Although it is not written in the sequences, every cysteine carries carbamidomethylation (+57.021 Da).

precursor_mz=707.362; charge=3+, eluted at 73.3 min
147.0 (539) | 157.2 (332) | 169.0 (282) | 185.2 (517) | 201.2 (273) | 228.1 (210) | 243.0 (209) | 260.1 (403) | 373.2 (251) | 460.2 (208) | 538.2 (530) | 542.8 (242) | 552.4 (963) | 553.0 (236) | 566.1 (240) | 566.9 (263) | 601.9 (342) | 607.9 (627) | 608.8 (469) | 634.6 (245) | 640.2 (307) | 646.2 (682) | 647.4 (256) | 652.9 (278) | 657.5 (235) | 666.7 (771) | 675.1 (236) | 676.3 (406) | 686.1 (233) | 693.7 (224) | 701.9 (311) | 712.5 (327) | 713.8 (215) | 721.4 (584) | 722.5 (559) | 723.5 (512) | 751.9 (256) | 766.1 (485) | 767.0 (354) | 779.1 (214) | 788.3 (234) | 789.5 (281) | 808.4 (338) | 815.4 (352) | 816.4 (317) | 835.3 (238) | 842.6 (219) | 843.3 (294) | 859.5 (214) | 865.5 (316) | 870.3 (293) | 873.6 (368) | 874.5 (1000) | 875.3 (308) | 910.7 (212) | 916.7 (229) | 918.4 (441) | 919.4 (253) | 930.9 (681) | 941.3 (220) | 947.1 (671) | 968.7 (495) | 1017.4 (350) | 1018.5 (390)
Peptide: ALDHEIEGTHVEIGMDLLK
Assignment confidence: 99%
Calculated monoisotopic mass: 2119.0620 Da | Intensity explained: 46% | Cleavages seen: 12 of 18 | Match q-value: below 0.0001 | From protein: Ribonuclease Y (rny, D6GSE5) | Location: 382-400 | Neutral mass: 2119.064 Da | Order not fixed by the main ion series: A1-L2, E7-H10, G14-D16
Peak labels: y1 = 147.0 | y2 = 260.1 | y3 = 373.2 | y6 = 676.3 | y7 = 789.5 | y8 = 918.4 | y9 = 1017.4 | y13++ = 721.4 | y15++ = 842.6 | y16++ = 910.7 | y16+++ = 607.9 | y17++ = 968.7 | y17+++ = 646.2 | b5 = 566.1 | b10++ = 552.4 | b11++ = 601.9 | b12++ = 666.7 | b16++ = 874.5 | b17++ = 930.9 | y2-NH3 = 243.0 | b13-H2O++ = 713.8 | a2 = 157.2 | b8 or b16-H2O++ = 865.5 | y8 13C = 919.4

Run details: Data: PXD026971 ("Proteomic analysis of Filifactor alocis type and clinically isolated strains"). Organism: Filifactor alocis. Sample details: material: cells; medium: fastidious anaerobe agar; time: 3 days; extract: tryptic digest (PreOmics iST). Protease used: trypsin. Note that the data were acquired on Orbitrap Fusion with HCD fragmentation. The fragment scans are low resolution (about ±0.5 m/z).